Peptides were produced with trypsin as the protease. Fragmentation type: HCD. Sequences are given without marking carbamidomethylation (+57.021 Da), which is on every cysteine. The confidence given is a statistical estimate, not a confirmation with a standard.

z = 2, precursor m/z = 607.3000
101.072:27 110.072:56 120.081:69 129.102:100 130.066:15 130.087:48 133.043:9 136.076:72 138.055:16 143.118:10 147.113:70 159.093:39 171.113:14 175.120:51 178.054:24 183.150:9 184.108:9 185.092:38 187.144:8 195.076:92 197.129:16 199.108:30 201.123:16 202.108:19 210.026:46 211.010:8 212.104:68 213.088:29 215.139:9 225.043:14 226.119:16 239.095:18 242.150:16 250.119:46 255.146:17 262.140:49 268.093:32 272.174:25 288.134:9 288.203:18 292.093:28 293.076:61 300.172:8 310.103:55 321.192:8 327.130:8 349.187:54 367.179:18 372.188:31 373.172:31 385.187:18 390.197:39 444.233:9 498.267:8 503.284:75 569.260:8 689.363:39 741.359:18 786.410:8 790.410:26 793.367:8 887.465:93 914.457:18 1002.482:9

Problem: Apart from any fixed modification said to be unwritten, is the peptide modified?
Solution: No modification to report.

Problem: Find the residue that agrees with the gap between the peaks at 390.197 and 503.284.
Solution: The two peaks differ by 113.087; this matches leucine or isoleucine (L/I), residue mass 113.084.

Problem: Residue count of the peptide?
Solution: 10 amino acid residues.

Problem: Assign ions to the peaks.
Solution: immonium Q at 101.07 | y1-H2O at 129.10 | y1-NH3 at 130.09 | y1 at 147.11 | immonium W at 159.09 | internal PT-CO at 171.11 | a2 at 184.11 | internal PD-CO at 185.09 | b2-NH3 at 195.08 | internal PT at 199.11 | b2 at 212.10 | internal PD at 213.09 | internal LQ at 242.15 | y2 at 262.14 | internal WL-CO at 272.17 | internal TW at 288.13 | internal WL at 300.17 | b3-NH3 at 310.10 | b3 at 327.13 | internal PTW-H2O at 367.18 | y3-H2O at 372.19 | y3-NH3 at 373.17 | internal PTW at 385.19 | y3 at 390.20 | y7++ at 444.23 | y4 at 503.28 | y5 at 689.36 | internal PTWLQD at 741.36 | y6 at 790.41 | y7 at 887.47 | y8 at 1002.48

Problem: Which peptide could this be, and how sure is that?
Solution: NPDPTWLQDK (high, 90%)